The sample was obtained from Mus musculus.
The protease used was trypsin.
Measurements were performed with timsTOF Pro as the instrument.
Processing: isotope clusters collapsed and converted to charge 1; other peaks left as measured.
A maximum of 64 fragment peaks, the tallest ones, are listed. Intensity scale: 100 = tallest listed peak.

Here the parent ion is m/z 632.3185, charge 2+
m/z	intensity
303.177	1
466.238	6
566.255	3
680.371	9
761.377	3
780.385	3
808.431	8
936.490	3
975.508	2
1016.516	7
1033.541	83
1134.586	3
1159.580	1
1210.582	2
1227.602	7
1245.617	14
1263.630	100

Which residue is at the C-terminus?
The residue is arginine (R).

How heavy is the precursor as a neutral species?
That works out to 1262.622 Da: (m/z − 1.00728) × 2.

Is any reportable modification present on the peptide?
Yes. Modification entry: hydroxyisobutyrylation on K6.

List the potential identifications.
  ETPQQK[+86.0368]YQR: strong, 90%

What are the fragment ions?
ion	m/z
precursor	1263.63
y7	1033.54
y4	680.37
y5	808.43
y7-17	1016.52
y3	466.24
b6-18	780.39
y6	936.49
y8	1134.59
b5-18	566.26
y2	303.18

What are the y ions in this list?
y2, y3, y4, y5, y6, y7 and y8.